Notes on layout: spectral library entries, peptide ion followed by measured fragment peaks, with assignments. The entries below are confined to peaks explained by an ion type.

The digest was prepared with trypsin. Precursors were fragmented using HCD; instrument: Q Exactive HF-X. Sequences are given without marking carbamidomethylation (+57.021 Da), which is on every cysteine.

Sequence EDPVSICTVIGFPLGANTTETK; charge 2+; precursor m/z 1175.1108
* 169.14|159 = int PV-CO
* 197.13|112 = int PV
* 245.08|54 = b2
* 248.16|68 = y2
* 266.15|133 = int PVS-H2O
* 284.16|111 = int PVS
* 312.16|44 = int DPV
* 324.12|70 = b3-H2O
* 342.13|111 = b3
* 343.15|62 = int SIC-H2O
* 361.16|72 = int SIC
* 423.19|89 = b4-H2O
* 441.20|106 = b4
* 474.25|44 = int ICTV
* 478.26|54 = y4
* 510.22|163 = b5-H2O
* 528.24|104 = b5
* 557.28|48 = int PVSIC
* 579.30|62 = y5
* 623.31|387 = b6-H2O
* 641.32|149 = b6
* 693.35|113 = y6
* 764.39|55 = y7
* 801.36|86 = b7
* 821.41|197 = y8
* 884.39|60 = b8-H2O
* 902.40|71 = b8
* 983.46|168 = b9-H2O
* 1001.47|151 = b9
* 1013.54|45 = y10-H2O
* 1031.55|1000 = y10
* 1114.56|70 = b10
* 1178.62|230 = y11
* 1235.64|796 = y12
* 1348.73|546 = y13
* 1447.80|123 = y14
* 1548.85|124 = y15
* 1708.88|204 = y16
Assignment confidence: high, 90%

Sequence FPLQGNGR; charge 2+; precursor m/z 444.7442
* 112.09|63 = R-NH3 immonium
* 120.08|615 = F immonium
* 158.09|136 = y1-NH3
* 175.12|618 = y1
* 217.14|354 = a2
* 245.13|565 = b2
* 346.18|57 = y3
* 362.69|84 = y7-NH3^2+
* 371.21|951 = y7^2+
* 403.21|547 = y4
* 514.25|228 = y5-NH3
* 531.27|951 = y5
* 644.36|1000 = y6
* 741.41|319 = y7
Assignment confidence: very high, 99%